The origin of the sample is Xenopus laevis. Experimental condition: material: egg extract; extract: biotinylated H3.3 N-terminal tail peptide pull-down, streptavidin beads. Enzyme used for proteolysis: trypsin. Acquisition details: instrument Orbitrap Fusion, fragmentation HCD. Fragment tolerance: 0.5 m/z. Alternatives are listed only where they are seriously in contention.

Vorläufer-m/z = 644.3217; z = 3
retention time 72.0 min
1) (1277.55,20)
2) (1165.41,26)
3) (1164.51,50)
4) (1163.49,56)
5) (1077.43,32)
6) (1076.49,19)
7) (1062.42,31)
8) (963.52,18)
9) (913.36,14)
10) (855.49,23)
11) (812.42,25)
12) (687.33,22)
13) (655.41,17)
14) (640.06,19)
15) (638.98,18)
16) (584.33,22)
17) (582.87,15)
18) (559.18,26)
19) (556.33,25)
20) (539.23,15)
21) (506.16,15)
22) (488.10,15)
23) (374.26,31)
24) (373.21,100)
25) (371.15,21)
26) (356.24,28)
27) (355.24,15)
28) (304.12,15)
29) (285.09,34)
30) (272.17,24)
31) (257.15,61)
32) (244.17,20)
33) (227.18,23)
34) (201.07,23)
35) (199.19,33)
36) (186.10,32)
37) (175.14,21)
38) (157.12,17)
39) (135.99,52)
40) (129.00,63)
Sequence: AGGVVEAAISYTGD[Dehydrated]VADPTR 70%; else AGGVVEAAISYT[Dehydrated]GDVADPTR 5%; else none of these 25%
Precursor neutral mass: 1929.943 Da
Matched peaks under the best match:
129.00  b2
135.99  Y immonium
157.12  y1-H2O
175.14  y1
186.10  b3
257.15  b6²⁺ or a4
285.09  b4
355.24  y3-H2O
356.24  a5 or y3-NH3
373.21  y3
374.26  y3 iso1
488.10  y4
539.23  y10²⁺
556.33  a7
559.18  y5
584.33  b7
638.98  y12²⁺
655.41  b8
687.33  b15²⁺
812.42  y8
855.49  b10
913.36  y9
1076.49  y10
1163.49  y11
1164.51  y11 iso1